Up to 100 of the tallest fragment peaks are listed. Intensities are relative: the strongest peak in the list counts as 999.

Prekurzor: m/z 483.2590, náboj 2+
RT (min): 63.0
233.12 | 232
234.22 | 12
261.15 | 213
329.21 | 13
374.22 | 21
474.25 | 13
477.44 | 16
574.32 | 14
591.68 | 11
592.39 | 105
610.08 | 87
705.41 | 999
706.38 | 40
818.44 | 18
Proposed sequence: FILDGWSK
Match confidence: near certain
Modifications: none
Calculated mass: 964.5018 Da
Share of listed intensity explained: 91%
Precursor neutral mass: 964.503 Da
Stretches of unproven order: F1-I2, D4-K8
Identified fragments: 233.12: a2; 261.15: b2; 374.22: b3; 574.32: y5-H2O; 592.39: y5; 705.41: y6; 706.38: y6 M+1

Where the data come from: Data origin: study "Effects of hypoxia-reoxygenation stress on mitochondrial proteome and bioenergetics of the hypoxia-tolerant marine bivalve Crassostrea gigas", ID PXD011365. The sample analysed here came from Magallana gigas. The sample: material: gill mitochondria. The proteins were cleaved with trypsin. Fragmentation: CID. Fragment tolerance: 0.5 m/z.